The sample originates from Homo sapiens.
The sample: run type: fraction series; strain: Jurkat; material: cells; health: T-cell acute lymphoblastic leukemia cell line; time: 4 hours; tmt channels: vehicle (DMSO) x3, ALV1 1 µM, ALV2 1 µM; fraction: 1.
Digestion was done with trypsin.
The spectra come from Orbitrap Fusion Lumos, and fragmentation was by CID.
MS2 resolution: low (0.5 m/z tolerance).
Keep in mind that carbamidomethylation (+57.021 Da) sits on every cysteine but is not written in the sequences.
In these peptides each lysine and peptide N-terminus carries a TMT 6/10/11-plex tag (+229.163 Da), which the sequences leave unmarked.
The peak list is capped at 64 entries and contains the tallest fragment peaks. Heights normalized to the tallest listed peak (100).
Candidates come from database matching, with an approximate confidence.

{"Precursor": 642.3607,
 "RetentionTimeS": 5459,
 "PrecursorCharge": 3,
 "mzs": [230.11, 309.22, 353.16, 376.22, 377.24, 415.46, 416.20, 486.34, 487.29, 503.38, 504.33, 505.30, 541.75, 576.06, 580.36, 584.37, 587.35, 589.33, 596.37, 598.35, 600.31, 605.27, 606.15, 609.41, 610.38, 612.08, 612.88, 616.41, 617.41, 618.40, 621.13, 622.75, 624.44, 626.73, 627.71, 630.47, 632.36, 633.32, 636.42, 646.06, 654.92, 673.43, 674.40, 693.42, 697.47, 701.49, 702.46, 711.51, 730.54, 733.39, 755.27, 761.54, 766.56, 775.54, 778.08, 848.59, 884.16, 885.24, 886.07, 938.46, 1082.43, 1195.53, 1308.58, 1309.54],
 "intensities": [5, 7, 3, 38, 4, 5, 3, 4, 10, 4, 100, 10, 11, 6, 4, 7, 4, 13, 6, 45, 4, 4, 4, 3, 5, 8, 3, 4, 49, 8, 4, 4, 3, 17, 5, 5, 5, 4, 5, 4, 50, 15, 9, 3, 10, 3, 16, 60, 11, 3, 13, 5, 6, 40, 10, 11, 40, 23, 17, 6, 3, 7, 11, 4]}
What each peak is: 504.33 y10+++, 711.51 y9++, 654.92 y8++, 598.35 y7++, 775.54 b11++, 376.22 y1, 589.33 y7-H2O++, 755.27 y10++, 541.75 y6++, 730.54 b5, 1195.53 y7, 584.37 b9-H3PO4++, 616.41 b4, 377.24 y1 isotope, 503.38 b3, 1082.43 y6, 416.20 b2, 624.44 b9-H2O++
First choice: SVSLNLLQT(ph)HFK (0.70)
Neutral mass: 1924.060 Da